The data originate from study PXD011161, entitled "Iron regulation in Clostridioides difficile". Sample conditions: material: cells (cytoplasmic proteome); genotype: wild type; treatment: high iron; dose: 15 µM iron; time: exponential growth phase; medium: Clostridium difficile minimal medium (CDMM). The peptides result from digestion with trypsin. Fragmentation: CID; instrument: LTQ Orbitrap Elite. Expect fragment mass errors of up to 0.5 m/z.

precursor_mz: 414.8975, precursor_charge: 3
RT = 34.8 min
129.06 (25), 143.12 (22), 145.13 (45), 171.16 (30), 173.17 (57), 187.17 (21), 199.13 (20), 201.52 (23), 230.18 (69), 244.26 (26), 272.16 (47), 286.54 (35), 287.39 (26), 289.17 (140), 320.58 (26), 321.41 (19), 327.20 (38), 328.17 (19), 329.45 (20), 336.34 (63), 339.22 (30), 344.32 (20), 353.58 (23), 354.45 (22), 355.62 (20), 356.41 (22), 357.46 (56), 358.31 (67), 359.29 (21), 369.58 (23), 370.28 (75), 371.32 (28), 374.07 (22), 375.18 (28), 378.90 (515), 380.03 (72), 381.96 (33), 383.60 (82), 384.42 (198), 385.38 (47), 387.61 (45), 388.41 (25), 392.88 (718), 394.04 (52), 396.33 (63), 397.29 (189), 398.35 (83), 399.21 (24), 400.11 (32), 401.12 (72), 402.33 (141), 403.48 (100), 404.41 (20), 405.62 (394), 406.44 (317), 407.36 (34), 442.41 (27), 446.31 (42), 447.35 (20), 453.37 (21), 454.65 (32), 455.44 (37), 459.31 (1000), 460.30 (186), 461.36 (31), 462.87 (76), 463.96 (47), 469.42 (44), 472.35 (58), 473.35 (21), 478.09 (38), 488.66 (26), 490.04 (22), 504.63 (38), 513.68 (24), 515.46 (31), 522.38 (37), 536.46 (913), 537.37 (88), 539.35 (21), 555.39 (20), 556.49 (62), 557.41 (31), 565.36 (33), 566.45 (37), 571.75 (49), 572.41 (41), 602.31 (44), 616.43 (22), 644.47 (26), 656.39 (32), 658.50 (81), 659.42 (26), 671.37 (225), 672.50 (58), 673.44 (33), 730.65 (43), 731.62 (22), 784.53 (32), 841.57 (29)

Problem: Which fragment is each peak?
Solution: 289.17 y2+; 383.60 b7-H2O++; 392.88 b7++; 402.33 y3+; 459.31 y4+; 460.30 y4+ isotope; 556.49 b5+; 557.41 b5+ isotope; 572.41 y5+; 671.37 b6+; 672.50 b6+ isotope; 784.53 b7+; 841.57 b8+

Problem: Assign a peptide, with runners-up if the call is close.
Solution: AKEINDLGINR
P(correct): 99%

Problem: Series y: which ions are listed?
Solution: y2, y3, y4 and y5.

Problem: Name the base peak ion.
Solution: m/z 459.31 is due to y4+, that is, the last 4 residues (GINR), charge 1+.

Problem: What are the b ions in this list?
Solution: b5, b6, b7 and b8.

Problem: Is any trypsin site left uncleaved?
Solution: Missed cleavages: 1; C-terminal to K2.